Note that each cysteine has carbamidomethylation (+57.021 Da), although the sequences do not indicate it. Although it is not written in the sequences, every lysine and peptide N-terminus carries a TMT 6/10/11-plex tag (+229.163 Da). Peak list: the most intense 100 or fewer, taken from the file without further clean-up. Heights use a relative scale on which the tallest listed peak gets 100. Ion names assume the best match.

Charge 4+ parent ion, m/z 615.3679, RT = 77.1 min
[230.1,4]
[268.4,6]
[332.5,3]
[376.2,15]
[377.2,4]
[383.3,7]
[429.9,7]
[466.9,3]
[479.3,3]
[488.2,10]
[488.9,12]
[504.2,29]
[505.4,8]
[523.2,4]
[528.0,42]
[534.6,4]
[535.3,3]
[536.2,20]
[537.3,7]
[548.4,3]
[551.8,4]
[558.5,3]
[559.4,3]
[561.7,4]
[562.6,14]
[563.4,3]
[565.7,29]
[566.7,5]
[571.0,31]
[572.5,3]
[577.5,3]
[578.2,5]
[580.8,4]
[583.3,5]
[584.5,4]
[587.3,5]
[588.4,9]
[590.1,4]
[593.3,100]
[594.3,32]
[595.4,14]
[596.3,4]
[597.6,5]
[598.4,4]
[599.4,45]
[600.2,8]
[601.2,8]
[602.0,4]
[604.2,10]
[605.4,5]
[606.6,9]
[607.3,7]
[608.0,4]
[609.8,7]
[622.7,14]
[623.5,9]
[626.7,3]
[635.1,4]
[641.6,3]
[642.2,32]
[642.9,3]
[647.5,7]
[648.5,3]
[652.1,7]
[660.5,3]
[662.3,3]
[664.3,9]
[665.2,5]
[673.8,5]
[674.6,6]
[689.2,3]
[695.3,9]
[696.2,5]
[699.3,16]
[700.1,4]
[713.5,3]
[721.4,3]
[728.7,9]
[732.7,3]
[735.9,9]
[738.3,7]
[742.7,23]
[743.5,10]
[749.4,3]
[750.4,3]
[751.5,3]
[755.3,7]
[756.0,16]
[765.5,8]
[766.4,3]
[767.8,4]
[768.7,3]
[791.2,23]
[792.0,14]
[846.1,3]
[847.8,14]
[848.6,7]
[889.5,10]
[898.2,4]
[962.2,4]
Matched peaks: 376.2 -> y1, 536.2 -> y2, 593.3 -> y3, 664.3 -> y4, 765.5 -> y5, 699.3 -> b9++, 791.2 -> b11++, 847.8 -> b12++, 377.2 -> y1 13C, 537.3 -> y2 13C, 594.3 -> y3 13C, 665.2 -> y4 13C, 766.4 -> y5 13C
Candidates:
1) GDVKPLAEQIAITAGCK (99%)
Modifications: only the fixed ones | Chemical formula: C100[13C]12H191N24[15N]3O31S | From protein: Liver carboxylesterase 1 (CES1, P23141) | Neutral mass: 2457.442 Da | Order not shown by the fragments: G1-Q9, I10-A11

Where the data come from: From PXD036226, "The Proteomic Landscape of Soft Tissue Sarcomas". The sample was sourced from Homo sapiens. Digestion enzyme: trypsin. Run on Orbitrap Fusion Lumos, fragmented with CID. Fragment m/z values are accurate only to about 0.5.